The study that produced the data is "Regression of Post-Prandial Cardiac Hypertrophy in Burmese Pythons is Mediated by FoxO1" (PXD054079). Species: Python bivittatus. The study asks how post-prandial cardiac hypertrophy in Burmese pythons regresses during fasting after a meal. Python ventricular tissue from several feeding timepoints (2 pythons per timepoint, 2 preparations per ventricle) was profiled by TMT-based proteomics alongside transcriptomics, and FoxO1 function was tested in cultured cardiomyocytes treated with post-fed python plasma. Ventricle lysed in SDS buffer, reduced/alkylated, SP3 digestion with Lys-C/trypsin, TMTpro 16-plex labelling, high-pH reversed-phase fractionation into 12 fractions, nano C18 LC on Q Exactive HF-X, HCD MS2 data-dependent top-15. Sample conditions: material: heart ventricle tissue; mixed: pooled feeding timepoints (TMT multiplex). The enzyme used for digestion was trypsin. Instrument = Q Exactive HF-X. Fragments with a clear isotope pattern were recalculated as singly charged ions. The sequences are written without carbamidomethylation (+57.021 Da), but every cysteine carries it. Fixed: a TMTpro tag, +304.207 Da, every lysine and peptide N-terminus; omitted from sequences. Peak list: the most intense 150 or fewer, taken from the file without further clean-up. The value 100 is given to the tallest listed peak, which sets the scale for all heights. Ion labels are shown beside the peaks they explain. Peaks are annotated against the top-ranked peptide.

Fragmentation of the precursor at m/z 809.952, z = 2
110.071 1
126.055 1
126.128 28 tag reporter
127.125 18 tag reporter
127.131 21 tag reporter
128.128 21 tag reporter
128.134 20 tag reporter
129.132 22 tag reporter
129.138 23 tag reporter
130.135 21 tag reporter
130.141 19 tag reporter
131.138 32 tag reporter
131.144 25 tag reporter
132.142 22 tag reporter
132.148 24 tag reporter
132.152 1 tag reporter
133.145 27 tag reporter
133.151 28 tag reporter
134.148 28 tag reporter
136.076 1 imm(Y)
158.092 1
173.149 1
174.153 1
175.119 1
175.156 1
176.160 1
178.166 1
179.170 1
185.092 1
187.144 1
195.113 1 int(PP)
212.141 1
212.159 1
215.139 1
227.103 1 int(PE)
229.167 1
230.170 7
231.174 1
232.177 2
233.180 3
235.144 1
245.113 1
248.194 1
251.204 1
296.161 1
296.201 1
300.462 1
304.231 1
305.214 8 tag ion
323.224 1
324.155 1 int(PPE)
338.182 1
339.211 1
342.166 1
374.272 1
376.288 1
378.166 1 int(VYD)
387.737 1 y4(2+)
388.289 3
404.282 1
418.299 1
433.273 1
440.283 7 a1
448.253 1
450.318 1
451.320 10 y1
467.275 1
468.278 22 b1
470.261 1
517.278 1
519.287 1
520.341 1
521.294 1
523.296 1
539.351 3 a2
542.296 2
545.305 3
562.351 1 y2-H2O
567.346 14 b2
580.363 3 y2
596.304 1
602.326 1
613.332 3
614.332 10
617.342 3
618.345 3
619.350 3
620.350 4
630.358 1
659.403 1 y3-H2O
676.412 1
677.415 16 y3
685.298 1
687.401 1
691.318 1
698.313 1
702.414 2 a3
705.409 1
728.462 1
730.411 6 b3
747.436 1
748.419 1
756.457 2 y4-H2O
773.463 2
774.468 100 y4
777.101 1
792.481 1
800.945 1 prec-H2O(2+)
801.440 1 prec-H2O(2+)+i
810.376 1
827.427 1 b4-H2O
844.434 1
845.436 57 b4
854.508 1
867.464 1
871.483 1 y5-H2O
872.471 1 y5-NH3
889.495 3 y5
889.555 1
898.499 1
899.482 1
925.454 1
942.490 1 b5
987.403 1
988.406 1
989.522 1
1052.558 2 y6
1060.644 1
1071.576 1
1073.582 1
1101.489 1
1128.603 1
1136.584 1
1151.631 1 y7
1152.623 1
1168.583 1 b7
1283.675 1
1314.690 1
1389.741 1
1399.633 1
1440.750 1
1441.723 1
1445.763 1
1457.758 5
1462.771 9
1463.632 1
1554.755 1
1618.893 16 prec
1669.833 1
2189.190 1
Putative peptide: YVYDPPEK, probability 0.99
Modifications: only the fixed ones
Share of listed intensity explained: 87%
Cleavages seen: 7 of 7
From protein: NADH dehydrogenase [ubiquinone] 1 beta subcomplex subunit 5, mitochondrial (NDUFB5, A0A9F2NAB5)
Location: 124-131
Species: Python bivittatus
Measured neutral mass: 1617.889 Da
Order not fixed by the main ion series: none